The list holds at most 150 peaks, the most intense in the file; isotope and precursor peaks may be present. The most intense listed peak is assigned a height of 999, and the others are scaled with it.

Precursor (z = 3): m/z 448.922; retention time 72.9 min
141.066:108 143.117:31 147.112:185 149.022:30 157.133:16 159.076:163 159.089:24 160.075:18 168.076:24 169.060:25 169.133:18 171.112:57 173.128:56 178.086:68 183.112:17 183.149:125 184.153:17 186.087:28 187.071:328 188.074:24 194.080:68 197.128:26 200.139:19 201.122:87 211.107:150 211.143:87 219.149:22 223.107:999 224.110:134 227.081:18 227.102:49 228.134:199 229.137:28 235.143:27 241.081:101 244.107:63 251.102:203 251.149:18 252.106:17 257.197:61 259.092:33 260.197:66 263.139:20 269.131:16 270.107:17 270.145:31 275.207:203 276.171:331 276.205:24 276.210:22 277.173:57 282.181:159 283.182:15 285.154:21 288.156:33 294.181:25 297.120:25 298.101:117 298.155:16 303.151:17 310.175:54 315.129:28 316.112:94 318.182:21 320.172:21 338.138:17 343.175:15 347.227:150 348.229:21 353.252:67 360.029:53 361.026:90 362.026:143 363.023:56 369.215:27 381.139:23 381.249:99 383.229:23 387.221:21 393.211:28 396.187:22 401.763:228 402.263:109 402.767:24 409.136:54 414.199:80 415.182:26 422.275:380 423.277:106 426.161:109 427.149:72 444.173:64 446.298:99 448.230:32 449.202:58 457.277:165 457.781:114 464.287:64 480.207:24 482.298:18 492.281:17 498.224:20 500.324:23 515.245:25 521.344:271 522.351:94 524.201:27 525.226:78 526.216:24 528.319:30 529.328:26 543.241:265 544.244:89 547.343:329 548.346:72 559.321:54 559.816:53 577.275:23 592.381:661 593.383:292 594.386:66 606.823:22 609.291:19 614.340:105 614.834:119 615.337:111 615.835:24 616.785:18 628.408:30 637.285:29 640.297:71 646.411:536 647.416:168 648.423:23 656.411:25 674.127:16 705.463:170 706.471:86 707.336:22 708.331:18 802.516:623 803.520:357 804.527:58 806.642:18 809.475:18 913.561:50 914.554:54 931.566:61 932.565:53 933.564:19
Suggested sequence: VQGEEPLAVFKK
Conf.: near certain
PTMs: none
Monoisotopic mass: 1343.7449 Da
Backbone bonds with an ion: 10 of 11
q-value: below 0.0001
Source protein: Small ribosomal subunit protein uS7 (rpsG, Q6MJ12)
Protein's organism: Bdellovibrio bacteriovorus
Order not shown by the fragments: V1-Q2
Peak annotations: 147.112 is y1 | 275.207 is y2 | 422.275 is y3 | 521.344 is y4 | 592.381 is y5 | 705.463 is y6 | 802.516 is y7 | 401.763 is y7^2+ | 931.566 is y8 | 559.321 is y10^2+ | 228.134 is b2 | 285.154 is b3 | 414.199 is b4 | 543.241 is b5 | 640.297 is b6 | 257.197 is y2-H2O | 457.277 is y8-H2O^2+ | 614.340 is y11-H2O^2+ | 614.834 is y11-NH3^2+ | 211.107 is b2-NH3 | 396.187 is b4-H2O | 525.226 is b5-H2O | 526.216 is b5-NH3 | 200.139 is a2 | 515.245 is a5 | 282.181 is int. PLA | 297.120 is int. QGE-H2O | 298.101 is int. GEE-H2O | 315.129 is int. QGE | 316.112 is int. GEE | 318.182 is int. AVF | 381.249 is int. PLAV | 444.173 is int. QGEE | 528.319 is int. PLAVF | 656.411 is int. PLAVFK | 229.137 is b2 isotope | 276.210 is y2 isotope | 283.182 is int. PLA isotope | 402.263 is y7^2+ isotope | 402.767 is y7^2+ 2nd isotope | 423.277 is y3 isotope | 457.781 is y8-H2O^2+ isotope | 522.351 is y4 isotope | 544.244 is b5 isotope | 593.383 is y5 isotope | 594.386 is y5 2nd isotope | 615.337 is y11-NH3^2+ isotope | 615.835 is y11-NH3^2+ 2nd isotope | 706.471 is y6 isotope | 803.520 is y7 isotope | 804.527 is y7 2nd isotope | 932.565 is y8 isotope | 933.564 is y8 2nd isotope
Probable co-eluting peptide: SYVTVSLK/2 at m/z 448.76, with 251.102 is b2 | 260.197 is y2 | 347.227 is y3 | 446.298 is y4 | 547.343 is y5 | 646.411 is y6 | 809.475 is y7

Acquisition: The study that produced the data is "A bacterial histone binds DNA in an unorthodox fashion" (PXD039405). The study tests whether the histone-fold protein Bd0055 is an abundant chromatin component in the predatory bacterium Bdellovibrio bacteriovorus. Label-free proteomics was done on whole cell extracts of attack-phase cells and on sucrose-gradient fractions (soluble top fraction versus nucleoid fraction) to measure protein abundance and nucleoid enrichment. This deposit holds whole cell extract runs and top-fraction runs, each in duplicate. Sample conditions: organism: Bdellovibrio bacteriovorus; material: cells; extract: whole cell extract; method: Q Exactive, HCD, 120 min gradient. Proteolytic enzyme: trypsin. MS/MS fragmentation: HCD.